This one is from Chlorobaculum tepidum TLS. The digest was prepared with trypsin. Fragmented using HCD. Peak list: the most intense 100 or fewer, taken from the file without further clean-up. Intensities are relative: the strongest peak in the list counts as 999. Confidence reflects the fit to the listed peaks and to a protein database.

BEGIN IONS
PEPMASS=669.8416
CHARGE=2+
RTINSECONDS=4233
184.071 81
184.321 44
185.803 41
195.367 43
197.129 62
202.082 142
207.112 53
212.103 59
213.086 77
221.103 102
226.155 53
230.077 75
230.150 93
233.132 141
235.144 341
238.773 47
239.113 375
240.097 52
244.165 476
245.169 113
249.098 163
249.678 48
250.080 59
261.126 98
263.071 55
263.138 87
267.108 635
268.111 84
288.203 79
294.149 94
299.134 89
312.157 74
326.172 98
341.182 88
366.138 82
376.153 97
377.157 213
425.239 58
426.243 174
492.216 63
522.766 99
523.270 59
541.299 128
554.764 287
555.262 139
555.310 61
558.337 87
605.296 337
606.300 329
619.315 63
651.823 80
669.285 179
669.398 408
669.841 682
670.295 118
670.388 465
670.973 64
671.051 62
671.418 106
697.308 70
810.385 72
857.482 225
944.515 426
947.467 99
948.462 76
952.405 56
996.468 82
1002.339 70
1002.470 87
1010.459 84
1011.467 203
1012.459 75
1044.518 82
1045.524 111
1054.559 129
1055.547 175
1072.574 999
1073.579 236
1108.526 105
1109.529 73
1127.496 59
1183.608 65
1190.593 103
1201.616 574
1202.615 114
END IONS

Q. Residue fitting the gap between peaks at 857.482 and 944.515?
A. The difference is 87.033, which corresponds to serine (S), residue mass 87.032.

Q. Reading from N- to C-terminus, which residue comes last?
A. R (arginine).

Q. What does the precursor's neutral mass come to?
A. The calculation (m/z − 1.00728) × 2 returns 1337.669 Da.

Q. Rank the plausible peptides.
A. HEQSGELNGLVR - very strong

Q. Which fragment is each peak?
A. [(239.113, "a2"), (249.098, "b2-H2O"), (267.108, "b2"), (268.111, "b2+i"), (377.157, "b3-H2O"), (558.337, "y5"), (669.841, "precursor²⁺"), (857.482, "y8"), (944.515, "y9"), (952.405, "b9"), (1054.559, "y10-H2O"), (1055.547, "y10-NH3"), (1072.574, "y10"), (1073.579, "y10+i"), (1183.608, "y11-H2O"), (1201.616, "y11"), (1202.615, "y11+i")]

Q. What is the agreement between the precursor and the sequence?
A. Taking 669.8417 as the calculated m/z, the error equals -0.1 ppm.

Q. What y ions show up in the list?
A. y5, y8, y9, y10 and y11.

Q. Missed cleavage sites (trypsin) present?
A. No, none.

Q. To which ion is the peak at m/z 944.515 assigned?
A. You are looking at y9 at m/z 944.515, which corresponds to the last 9 residues (SGELNGLVR), charge 1+.